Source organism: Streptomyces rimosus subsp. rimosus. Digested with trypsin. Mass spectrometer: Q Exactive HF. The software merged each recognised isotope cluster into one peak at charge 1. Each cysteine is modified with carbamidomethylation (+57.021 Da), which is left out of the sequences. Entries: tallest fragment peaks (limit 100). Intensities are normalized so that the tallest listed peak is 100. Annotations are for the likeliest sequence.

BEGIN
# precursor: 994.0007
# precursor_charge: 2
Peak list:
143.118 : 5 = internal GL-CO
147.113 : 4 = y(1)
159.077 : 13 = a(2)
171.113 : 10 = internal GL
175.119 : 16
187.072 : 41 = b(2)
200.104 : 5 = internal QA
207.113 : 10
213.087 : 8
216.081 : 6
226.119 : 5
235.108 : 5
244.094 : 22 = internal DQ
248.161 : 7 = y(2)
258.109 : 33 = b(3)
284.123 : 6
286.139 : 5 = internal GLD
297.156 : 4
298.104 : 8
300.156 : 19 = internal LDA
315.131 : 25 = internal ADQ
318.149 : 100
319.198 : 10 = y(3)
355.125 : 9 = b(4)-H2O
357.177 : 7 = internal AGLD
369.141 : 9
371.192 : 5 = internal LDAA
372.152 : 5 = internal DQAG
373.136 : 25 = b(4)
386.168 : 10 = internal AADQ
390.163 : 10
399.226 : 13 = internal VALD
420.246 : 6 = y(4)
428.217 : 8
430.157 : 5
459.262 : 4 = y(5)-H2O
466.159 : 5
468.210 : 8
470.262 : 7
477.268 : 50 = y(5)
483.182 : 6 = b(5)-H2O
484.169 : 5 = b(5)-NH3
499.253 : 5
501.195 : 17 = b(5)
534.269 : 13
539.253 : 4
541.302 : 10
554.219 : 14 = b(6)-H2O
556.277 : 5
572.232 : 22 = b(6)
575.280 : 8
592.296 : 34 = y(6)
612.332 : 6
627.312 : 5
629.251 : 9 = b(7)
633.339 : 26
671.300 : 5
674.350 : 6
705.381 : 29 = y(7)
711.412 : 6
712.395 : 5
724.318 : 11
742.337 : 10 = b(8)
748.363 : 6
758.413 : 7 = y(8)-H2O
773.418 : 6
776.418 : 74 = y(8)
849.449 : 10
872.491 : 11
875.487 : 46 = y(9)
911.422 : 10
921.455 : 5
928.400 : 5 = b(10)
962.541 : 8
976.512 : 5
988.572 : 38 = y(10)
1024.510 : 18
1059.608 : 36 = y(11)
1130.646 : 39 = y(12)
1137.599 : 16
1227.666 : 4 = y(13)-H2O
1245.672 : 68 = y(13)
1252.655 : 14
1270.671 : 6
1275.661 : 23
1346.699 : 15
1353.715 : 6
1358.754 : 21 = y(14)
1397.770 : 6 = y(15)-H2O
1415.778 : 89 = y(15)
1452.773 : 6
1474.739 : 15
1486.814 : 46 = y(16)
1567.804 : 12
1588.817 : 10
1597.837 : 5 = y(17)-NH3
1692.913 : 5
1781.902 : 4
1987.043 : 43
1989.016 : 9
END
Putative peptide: DAADQAGLDAALVALDGTATK - secure
Molecular formula: C83H139N23O33
Theoretical neutral mass: 1985.9906 Da
Precursor error: -1.9 ppm
Explained intensity: 62%
Cleavages seen: 19 of 20
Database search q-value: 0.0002
Protein match: Enolase (eno1, A0ABY3YS50)
Residues: 92-112
Measured neutral mass: 1985.987 Da
Order taken from the database: D1-A2